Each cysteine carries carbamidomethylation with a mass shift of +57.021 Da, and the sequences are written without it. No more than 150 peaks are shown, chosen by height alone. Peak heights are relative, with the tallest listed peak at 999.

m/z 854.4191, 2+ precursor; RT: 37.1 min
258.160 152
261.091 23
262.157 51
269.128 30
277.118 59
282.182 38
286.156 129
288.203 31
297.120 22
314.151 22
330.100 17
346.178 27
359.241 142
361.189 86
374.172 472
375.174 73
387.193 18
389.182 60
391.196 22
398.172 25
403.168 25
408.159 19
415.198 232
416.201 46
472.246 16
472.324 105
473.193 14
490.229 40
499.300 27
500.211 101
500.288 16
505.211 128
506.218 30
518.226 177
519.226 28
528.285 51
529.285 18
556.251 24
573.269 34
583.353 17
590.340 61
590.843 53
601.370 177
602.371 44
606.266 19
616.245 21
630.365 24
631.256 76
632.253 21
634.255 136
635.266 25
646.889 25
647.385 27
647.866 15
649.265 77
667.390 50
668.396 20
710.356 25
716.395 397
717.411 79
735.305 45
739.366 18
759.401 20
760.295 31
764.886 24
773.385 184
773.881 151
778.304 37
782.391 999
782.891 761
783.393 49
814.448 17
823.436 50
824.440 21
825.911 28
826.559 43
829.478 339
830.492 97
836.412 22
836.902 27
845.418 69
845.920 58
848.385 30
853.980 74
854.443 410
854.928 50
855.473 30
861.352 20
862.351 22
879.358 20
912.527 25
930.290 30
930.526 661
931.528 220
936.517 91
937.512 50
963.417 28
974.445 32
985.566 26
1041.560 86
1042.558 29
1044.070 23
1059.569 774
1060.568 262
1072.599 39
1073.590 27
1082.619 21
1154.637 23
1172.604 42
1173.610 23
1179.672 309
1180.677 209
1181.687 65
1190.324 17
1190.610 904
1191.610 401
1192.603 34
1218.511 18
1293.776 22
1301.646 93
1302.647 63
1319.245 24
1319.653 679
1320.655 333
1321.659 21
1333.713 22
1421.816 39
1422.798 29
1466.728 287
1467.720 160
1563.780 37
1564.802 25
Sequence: GSPFEMETLDELIAR
Reliability: near certain, 99%
Monoisotopic mass: 1706.8185 Da; Mass error: +3.0 ppm; Bond coverage: 12 of 14; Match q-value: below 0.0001; Source protein: AAA+ ATPase domain-containing protein (MXAN_4873, Q1D2U3); Location: 208-222; Residues whose order the peaks leave open: I13-R15
Assigned peaks:
internal-EM 261.091
internal-FE 277.118
y3 359.241
a4 361.189
internal-PFE 374.172
internal-PFE+i 375.174
b4 389.182
internal-FEM 408.159
y4 472.324
a5 490.229
b5-H2O 500.211
internal-PFEM 505.211
internal-PFEM+i 506.218
b5 518.226
b5+i 519.226
y5-H2O 583.353
y5 601.370
y5+i 602.371
b6-H2O 631.256
internal-PFEME 634.255
b6 649.265
y6 716.395
internal-PFEMET 735.305
b7-H2O 760.295
y13-H2O^2 773.385
y13-H2O^2+i 773.881
b7 778.304
y13^2 782.391
y13^2+i 782.891
y13^2+2i 783.393
y14^2 825.911
y7 829.478
parent-H2O^2 845.418
parent-H2O^2+i 845.920
b8-H2O 861.352
b8 879.358
y8 930.526
y8+i 931.528
y9-H2O 1041.560
y9-H2O+i 1042.558
y9 1059.569
y9+i 1060.568
y10-H2O 1172.604
y10-H2O+i 1173.610
y10 1190.610
y10+i 1191.610
y11-H2O 1301.646
y11-H2O+i 1302.647
y11 1319.653
y11+i 1320.655
y11+2i 1321.659
y12 1466.728
y12+i 1467.720
y13 1563.780

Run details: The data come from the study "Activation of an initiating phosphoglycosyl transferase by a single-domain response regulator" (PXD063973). Organism(s): Myxococcus xanthus DK 1622. Recorded for this sample: strain: DK1622 background; material: cells. Protein cleavage by trypsin. Acquisition: HCD on Orbitrap Exploris 480.